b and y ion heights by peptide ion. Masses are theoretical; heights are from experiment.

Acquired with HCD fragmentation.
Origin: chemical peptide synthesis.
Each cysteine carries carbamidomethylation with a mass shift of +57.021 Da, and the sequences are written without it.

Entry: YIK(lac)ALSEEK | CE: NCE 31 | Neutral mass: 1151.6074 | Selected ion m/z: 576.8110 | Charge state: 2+
"M/Z","RA","Ion"
"147.11","26","y1"
"276.16","17","y2"
"277.15","22","b2"
"405.20","7","y3"
"438.74","9","y7^2"
"439.24","2","b7^2"
"477.27","17","b3"
"492.23","23","y4"
"495.28","10","y8^2"
"548.31","11","b4"
"605.31","20","y5"
"661.39","1","b5"
"676.35","53","y6"
"748.42","1","b6"
"876.47","100","y7"
"877.47","41","b7"
"989.55","10","y8"
"1006.51","1","b8"

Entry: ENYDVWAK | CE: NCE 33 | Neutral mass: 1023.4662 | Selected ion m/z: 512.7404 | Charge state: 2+
"M/Z","RA","Ion"
"147.11","68","y1"
"218.15","93","y2"
"244.09","19","b2"
"391.20","4","y6^2"
"404.23","100","y3"
"407.16","2","b3"
"503.30","72","y4"
"618.32","80","y5"
"781.39","55","y6"
"895.43","8","y7"

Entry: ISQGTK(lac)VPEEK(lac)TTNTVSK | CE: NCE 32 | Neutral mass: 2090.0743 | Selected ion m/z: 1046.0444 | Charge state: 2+
"M/Z","RA","Ion"
"147.11","3","y1"
"234.14","5","y2"
"329.18","2","b3"
"333.21","3","y3"
"386.20","1","b4"
"434.26","3","y4"
"487.25","6","b5"
"548.30","1","y5"
"649.35","5","y6"
"653.33","1","y11^2"
"671.35","1","b11^2"
"687.37","10","b6"
"702.86","1","y12^2"
"750.40","10","y7"
"786.44","14","b7"
"945.99","1","y16^2"
"1012.53","1","b9"
"1079.56","4","y9"
"1208.60","1","y10"
"1305.65","100","y11"
"1404.72","13","y12"
"1604.84","11","y13"
"1762.91","1","y15"
"1890.97","1","y16"

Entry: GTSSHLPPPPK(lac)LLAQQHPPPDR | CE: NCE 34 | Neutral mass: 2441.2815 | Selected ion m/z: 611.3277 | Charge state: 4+
"M/Z","RA","Ion"
"159.08","2","b2"
"175.12","19","y1"
"242.63","1","y4^2"
"290.15","1","y2"
"291.16","3","y5^2"
"292.15","1","b6^2"
"333.14","1","b4"
"340.67","37","b7^2"
"359.69","2","y6^2"
"387.20","5","y3"
"389.20","32","b8^2"
"437.72","9","b9^2"
"470.20","3","b5"
"484.25","20","y4"
"486.25","1","b10^2"
"487.74","2","y8^2"
"523.26","12","y9^2"
"523.62","4","y13^3"
"555.97","7","y14^3"
"579.80","14","y10^2"
"581.30","100","y5"
"583.28","21","b6"
"586.31","2","b11^2"
"588.32","2","y15^3"
"620.68","1","y16^3"
"621.34","1","b17^3"
"636.35","19","y11^2"
"642.85","1","b12^2"
"680.34","28","b7"
"718.36","15","y6"
"736.40","9","y12^2"
"777.39","10","b8"
"784.93","44","y13^2"
"833.46","21","y14^2"
"846.42","6","y7"
"874.44","3","b9"
"881.98","2","y15^2"
"930.51","2","y16^2"
"931.50","1","b17^2"
"974.48","8","y8"
"1045.52","15","y9"
"1158.60","11","y10"
"1171.61","2","b11"
"1271.69","11","y11"
"1471.80","2","y12"
"1568.85","1","y13"

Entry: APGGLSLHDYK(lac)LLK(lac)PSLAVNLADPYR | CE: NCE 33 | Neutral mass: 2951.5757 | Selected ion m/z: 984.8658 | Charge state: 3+
"M/Z","RA","Ion"
"169.10","2","b2"
"175.12","9","y1"
"226.12","1","b3"
"367.20","2","b8^2"
"396.22","1","b5"
"435.24","78","y3"
"550.26","6","y4"
"596.34","1","b7"
"606.31","17","b11^2"
"621.30","7","y5"
"658.35","5","y12^2"
"662.85","10","b12^2"
"719.39","2","b13^2"
"733.40","4","b8"
"734.38","6","y6"
"758.41","3","y13^2"
"819.45","1","b14^2"
"848.43","22","y7"
"947.49","15","y8"
"1011.49","7","b10"
"1018.53","18","y9"
"1131.62","6","y10"
"1211.61","15","b11"
"1218.65","10","y11"
"1315.70","100","y12"
"1324.69","19","b12"
"1437.77","22","b13"
"1515.82","8","y13"
"1628.90","2","y14"
"1637.89","10","b14"
"1741.98","1","y15"

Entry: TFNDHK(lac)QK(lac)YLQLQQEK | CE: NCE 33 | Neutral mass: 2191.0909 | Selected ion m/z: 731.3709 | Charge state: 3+
"M/Z","RA","Ion"
"147.11","88","y1"
"276.16","12","y2"
"404.21","24","y3"
"532.27","40","y4"
"572.28","24","b8^2"
"645.36","100","y5"
"773.42","58","y6"
"815.37","31","b6"
"886.50","96","y7"
"943.43","50","b7"
"972.49","25","y14^2"
"1049.56","50","y8"
"1143.54","51","b8"
"1306.61","13","b9"

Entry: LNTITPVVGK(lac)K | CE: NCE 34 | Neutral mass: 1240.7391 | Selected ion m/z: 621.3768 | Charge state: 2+
"M/Z","RA","Ion"
"147.11","52","y1"
"228.13","7","b2"
"329.18","54","b3"
"347.23","26","y2"
"404.25","100","y3"
"457.29","11","y8^2"
"503.32","49","y4"
"838.50","5","b8"
"913.57","67","y8"

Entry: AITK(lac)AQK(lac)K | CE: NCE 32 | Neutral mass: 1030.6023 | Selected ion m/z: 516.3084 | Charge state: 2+
"M/Z","RA","Ion"
"147.11","27","y1"
"185.13","57","b2"
"286.18","6","b3"
"343.20","1","b6^2"
"347.23","32","y2"
"373.72","6","y5^2"
"424.25","39","y6^2"
"443.26","6","b7^2"
"475.29","10","y3"
"480.79","2","y7^2"
"486.29","3","b4"
"546.32","65","y4"
"557.33","4","b5"
"685.39","1","b6"
"746.44","30","y5"
"847.49","100","y6"
"885.50","1","b7"
"960.57","1","y7"

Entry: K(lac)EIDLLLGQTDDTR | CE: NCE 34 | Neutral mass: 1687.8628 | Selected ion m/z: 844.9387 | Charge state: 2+
"M/Z","RA","Ion"
"175.12","100","y1"
"276.17","41","y2"
"330.17","39","b2"
"391.19","12","y3"
"443.25","16","b3"
"558.28","10","b4"
"607.27","8","y5"
"792.35","29","y7"
"905.43","17","y8"
"1018.52","13","y9"